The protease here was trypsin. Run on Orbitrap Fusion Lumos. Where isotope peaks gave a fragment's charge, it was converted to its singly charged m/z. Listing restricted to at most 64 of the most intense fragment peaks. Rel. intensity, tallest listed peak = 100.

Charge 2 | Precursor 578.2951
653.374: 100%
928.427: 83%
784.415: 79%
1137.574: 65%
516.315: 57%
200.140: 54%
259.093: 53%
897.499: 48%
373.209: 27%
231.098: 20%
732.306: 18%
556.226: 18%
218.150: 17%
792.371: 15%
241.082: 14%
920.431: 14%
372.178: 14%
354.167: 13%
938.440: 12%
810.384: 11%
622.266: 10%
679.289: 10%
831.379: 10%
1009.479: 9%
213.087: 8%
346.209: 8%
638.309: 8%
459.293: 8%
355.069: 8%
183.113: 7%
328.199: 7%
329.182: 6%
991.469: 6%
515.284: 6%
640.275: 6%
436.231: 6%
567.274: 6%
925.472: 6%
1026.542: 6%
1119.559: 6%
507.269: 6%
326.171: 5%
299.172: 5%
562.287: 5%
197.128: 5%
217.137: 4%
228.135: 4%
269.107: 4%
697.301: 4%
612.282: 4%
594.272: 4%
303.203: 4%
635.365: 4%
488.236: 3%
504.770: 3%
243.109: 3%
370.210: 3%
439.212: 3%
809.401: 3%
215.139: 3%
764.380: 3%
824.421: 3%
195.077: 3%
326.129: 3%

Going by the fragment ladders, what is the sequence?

The precursor is at m/z 578.2951, its charge is 2+, and its neutral mass is 1154.576 Da.

y ladder, starting at 19.018 for water plus a proton, read from the C-terminus:
y2 218.150: +199.132 = a gap consistent with A + K
y3 346.209: +128.059 = Q
y4 459.293: +113.084 = L/I
y5 516.315: +57.022 = G
y6 653.374: +137.059 = H
y7 784.415: +131.041 = M
y8 897.499: +113.084 = L/I
y9 1026.542: +129.043 = E
From the final y ion to the full peptide (MH+): 129.04 = E

b series read N-terminus first; origin at a proton (1.007):
b2 259.093: +258.086 = a mass that would fit E + E
b3 372.178: +113.085 = L/I
b5 640.275: +268.097 = a gap consistent with H + M
b6 697.301: +57.026 = G
b7 810.384: +113.083 = L/I
b8 938.440: +128.056 = Q
b9 1009.479: +71.039 = A
Difference between MH+ less water and the last b ion: 128.09 = K

The peptide assignment is EEIMHGLQAK, for which the calculated mass is 1154.575 Da. The steps do not tell L from I, so the letters chosen there are not shown by the ladders.

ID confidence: 0.99
Fragment matches: 200.140 -> y2-H2O; 218.150 -> y2; 231.098 -> a2; 241.082 -> b2-H2O; 259.093 -> b2; 269.107 -> int(MH); 299.172 -> int(GLQ); 326.129 -> int(MHG); 328.199 -> y3-H2O; 329.182 -> y3-NH3; 346.209 -> y3; 354.167 -> b3-H2O; 370.210 -> int(GLQA); 372.178 -> b3; 436.231 -> int(HGLQ); 439.212 -> int(IMHG); 459.293 -> y4; 504.770 -> y9-H2O++; 516.315 -> y5; 612.282 -> a5; 622.266 -> b5-H2O; 640.275 -> b5; 653.374 -> y6; 679.289 -> b6-H2O; 697.301 -> b6; 784.415 -> y7; 792.371 -> b7-H2O; 810.384 -> b7; 897.499 -> y8; 920.431 -> b8-H2O; 938.440 -> b8; 991.469 -> b9-H2O; 1009.479 -> b9; 1026.542 -> y9